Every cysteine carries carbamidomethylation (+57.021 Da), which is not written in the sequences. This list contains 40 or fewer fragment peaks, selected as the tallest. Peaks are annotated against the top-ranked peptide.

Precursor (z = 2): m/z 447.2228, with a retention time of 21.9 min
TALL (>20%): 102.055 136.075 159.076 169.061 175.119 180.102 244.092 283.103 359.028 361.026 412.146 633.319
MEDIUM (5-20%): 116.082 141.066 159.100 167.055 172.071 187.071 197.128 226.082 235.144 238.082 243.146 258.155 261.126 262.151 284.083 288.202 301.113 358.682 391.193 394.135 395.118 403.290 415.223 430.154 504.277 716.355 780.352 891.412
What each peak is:
| m/z | ion |
|---|---|
| 175.119 | y1 +R |
| 262.151 | y2 +S |
| 391.193 | y3 +E |
| 504.277 | y4 +I |
| 633.319 | y5 +E |
| 780.352 | y6 +M(+15.99) |
| 261.126 | b2 +LM(+15.99) |
| 716.355 | y6-64 |
| 197.128 | b2-64 |
| 415.223 | p-64(2+) |
| 102.055 | E immonium |
Top hit: LM(+15.99)EIESR 0.99
Modifications: oxidation on M2
Calculated monoisotopic mass: 892.4324 Da
Precursor error: -1.5 ppm
Bonds covered: 6 of 6
Protein: magnesium chelatase (AXG93_2210s1010, A0A176VWT1)
Residues: 998-1004
Neutral mass: 892.431 Da

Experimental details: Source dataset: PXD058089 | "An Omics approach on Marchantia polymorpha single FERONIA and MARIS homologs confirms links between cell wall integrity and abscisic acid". The sample was taken from Marchantia polymorpha. The sample: run type: fraction series; material: thallus with rhizoids; pooled conditions: Tak-1, Tak-2, Mpfer-1, Mpmri-1; extract: strong cation exchange fractionation; fraction: SCX fraction 5. The proteins underwent trypsin digestion. Instrument: Q Exactive Plus, HCD.